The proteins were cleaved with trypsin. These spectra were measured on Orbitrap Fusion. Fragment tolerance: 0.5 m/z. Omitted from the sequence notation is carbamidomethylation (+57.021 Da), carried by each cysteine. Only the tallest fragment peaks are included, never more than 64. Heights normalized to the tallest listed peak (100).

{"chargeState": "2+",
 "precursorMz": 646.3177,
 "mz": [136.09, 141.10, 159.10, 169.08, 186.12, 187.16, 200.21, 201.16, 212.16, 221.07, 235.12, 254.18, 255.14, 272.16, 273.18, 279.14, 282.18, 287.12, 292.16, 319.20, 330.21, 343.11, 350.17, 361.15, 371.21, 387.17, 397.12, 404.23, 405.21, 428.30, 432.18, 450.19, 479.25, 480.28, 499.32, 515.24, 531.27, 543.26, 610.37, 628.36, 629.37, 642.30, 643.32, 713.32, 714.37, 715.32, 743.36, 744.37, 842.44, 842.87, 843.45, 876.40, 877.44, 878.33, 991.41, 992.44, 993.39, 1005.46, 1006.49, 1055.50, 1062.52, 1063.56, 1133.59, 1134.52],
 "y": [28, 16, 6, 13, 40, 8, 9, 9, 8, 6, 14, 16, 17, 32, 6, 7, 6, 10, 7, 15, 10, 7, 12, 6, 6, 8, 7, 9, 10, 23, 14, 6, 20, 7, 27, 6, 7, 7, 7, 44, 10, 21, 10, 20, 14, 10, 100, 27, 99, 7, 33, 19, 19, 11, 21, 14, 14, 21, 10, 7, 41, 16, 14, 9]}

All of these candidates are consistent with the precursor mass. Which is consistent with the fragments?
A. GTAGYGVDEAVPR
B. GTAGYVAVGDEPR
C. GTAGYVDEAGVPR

It is C, GTAGYVDEAGVPR.

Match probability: 99%
Ions assigned:
| m/z | ion |
|---|---|
| 272.16 | y2 +PR |
| 371.21 | y3 +V |
| 428.30 | y4 +G |
| 499.32 | y5 +A |
| 628.36 | y6 +E |
| 743.36 | y7 +D |
| 842.44 | y8 +V |
| 1005.46 | y9 +Y |
| 1062.52 | y10 +G |
| 1133.59 | y11 +A |
| 159.10 | b2 +GT |
| 287.12 | b4 +AG |
| 450.19 | b5 +Y |
| 254.18 | y2-H2O |
| 255.14 | y2-NH3 |
| 610.37 | y6-H2O |
| 141.10 | b2-H2O |
| 212.16 | b3-H2O |
| 432.18 | b5-H2O |
| 531.27 | b6-H2O |
| 136.09 | imm(Y) |
| 629.37 | y6 13C |
| 744.37 | y7 13C |
| 1006.49 | y9 13C |
| 1063.56 | y10 13C |
| 1134.52 | y11 13C |